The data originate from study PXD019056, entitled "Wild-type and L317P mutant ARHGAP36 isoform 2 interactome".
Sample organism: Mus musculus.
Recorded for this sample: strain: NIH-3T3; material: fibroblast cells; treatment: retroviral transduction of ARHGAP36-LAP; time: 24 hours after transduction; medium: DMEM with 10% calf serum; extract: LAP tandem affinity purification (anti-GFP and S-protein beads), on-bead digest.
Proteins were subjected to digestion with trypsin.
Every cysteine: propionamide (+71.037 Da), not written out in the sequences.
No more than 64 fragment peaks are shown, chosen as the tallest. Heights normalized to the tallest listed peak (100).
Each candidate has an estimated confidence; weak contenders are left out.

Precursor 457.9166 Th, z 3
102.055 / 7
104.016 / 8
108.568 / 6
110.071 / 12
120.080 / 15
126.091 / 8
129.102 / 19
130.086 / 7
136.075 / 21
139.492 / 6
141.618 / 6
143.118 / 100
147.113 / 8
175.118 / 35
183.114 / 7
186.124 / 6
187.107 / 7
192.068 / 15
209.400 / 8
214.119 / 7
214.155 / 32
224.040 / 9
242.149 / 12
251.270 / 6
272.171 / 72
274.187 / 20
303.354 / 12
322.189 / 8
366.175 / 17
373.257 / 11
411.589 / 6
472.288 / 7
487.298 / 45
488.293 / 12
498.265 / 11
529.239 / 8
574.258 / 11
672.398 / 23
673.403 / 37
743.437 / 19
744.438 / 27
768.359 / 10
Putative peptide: IDHYVASVNVVR 99%
Calculated mass: 1370.7306 Da
Mass error: -1.9 ppm
Intensity explained: 34%
Bond coverage: 8 of 11
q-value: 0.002
Protein's organism: Mus musculus
Neutral mass: 1370.728 Da
Peak labels:
175.118	y1+ +R
274.187	y2+ +V
373.257	y3+ +V
487.298	y4+ +N
673.403	y6+ +SV
744.438	y7+ +A
366.175	b3+ +IDH
529.239	b4+ +Y
768.359	b7-H2O+
110.071	imm. H
136.075	imm. Y